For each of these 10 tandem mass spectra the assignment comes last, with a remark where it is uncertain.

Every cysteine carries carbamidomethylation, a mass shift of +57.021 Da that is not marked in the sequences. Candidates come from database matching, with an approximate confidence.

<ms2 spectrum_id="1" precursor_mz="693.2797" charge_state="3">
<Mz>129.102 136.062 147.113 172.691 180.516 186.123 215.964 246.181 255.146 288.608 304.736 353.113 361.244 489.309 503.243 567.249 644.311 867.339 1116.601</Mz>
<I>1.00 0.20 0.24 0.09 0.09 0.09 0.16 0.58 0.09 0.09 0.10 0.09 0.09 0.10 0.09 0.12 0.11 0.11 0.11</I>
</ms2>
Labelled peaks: no assignments
Best candidate: none found

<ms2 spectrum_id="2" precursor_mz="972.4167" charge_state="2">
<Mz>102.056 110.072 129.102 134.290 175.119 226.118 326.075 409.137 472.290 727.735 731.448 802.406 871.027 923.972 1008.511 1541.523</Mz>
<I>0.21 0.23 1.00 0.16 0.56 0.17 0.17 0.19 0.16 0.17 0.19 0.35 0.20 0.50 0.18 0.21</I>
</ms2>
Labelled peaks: no assignments
Best candidate: unknown

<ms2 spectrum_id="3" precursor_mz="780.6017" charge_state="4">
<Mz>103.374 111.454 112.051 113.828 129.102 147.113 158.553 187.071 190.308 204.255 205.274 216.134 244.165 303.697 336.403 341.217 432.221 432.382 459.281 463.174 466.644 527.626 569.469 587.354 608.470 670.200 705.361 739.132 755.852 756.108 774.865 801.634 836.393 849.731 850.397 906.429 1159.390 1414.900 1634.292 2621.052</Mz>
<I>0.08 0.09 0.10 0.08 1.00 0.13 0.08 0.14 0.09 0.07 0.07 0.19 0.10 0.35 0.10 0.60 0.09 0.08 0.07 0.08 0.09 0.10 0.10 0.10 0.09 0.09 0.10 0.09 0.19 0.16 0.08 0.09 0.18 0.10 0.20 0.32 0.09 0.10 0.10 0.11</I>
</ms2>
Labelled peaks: no assignments
Best candidate: no reliable match

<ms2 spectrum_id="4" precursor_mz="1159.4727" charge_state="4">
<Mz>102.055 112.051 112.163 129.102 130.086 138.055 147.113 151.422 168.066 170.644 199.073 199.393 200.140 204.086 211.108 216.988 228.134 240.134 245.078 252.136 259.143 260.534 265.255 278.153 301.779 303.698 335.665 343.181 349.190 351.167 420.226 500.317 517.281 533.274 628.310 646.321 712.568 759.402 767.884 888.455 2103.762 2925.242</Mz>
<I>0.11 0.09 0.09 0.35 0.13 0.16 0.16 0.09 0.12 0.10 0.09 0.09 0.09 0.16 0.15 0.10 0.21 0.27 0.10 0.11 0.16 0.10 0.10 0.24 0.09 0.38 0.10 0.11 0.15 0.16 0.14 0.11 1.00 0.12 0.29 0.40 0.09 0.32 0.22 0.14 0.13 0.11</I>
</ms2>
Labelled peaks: no assignments
Best candidate: no confident match

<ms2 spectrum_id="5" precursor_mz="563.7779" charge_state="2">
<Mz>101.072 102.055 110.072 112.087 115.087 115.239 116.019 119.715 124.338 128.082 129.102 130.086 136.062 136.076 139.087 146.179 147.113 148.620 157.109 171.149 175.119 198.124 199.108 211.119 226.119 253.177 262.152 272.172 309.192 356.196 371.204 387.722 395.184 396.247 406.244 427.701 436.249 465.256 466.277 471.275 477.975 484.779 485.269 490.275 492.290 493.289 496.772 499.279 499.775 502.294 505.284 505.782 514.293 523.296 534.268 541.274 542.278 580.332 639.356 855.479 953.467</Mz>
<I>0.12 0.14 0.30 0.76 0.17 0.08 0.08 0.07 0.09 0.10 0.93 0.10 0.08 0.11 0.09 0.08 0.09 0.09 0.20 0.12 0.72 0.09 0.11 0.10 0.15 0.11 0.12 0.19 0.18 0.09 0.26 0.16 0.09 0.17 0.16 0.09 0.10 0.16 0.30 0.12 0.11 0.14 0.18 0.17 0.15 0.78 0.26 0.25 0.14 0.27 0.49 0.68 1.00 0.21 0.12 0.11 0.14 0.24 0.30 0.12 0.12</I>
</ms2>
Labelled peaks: no assignments
Best candidate: unassigned

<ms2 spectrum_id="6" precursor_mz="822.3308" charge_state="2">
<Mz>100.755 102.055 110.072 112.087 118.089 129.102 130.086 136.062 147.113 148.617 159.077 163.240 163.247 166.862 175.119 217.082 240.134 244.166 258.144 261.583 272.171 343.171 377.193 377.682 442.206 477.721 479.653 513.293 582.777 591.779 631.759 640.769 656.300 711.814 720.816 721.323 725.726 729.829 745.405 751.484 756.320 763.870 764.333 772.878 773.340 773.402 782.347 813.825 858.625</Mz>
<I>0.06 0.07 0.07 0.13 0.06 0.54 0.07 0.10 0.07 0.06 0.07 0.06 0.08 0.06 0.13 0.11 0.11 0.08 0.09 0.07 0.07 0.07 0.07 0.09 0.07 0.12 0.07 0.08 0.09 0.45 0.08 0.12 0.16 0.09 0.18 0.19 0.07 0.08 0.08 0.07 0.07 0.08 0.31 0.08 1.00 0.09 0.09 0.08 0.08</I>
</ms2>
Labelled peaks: no assignments
Best candidate: unassigned

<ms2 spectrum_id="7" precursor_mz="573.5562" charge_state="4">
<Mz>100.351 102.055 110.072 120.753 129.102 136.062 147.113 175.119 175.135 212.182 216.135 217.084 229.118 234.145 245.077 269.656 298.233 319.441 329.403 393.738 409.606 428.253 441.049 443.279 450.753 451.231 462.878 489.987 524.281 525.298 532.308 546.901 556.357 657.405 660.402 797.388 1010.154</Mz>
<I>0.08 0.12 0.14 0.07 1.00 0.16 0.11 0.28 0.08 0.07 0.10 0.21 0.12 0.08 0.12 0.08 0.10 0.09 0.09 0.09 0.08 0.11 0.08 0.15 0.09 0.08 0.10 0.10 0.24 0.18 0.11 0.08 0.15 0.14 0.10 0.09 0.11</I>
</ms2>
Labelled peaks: no assignments
Best candidate: no reliable match

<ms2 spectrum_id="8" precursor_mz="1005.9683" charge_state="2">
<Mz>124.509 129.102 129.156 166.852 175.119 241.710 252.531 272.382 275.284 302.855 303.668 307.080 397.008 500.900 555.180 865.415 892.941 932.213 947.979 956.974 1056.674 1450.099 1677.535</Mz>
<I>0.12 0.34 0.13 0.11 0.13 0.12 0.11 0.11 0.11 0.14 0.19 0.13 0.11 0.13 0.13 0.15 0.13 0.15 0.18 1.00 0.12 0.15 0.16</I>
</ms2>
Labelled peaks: no assignments
Best candidate: unidentified

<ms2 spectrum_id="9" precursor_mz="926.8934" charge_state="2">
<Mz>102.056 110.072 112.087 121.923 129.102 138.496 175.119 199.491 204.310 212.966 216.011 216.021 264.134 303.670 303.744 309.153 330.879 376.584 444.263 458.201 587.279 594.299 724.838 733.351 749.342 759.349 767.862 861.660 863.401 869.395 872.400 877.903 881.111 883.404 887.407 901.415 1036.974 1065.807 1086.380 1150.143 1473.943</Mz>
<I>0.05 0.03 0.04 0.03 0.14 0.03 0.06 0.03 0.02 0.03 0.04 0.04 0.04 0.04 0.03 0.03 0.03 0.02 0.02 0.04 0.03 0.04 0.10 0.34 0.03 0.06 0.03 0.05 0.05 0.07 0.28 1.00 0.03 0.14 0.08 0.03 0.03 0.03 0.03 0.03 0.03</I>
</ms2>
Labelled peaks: no assignments
Best candidate: unidentified

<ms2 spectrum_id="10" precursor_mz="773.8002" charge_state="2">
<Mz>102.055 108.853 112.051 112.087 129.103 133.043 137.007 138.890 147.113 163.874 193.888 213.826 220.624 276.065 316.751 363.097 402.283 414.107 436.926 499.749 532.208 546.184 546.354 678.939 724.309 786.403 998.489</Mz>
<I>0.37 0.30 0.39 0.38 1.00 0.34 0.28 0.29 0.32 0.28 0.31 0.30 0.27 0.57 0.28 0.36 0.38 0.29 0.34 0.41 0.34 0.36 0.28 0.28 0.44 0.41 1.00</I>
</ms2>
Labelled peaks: no assignments
Best candidate: unassigned

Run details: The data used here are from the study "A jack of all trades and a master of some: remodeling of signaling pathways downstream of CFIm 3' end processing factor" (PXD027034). The sample analysed here came from Homo sapiens. Spectrometer: Q Exactive HF.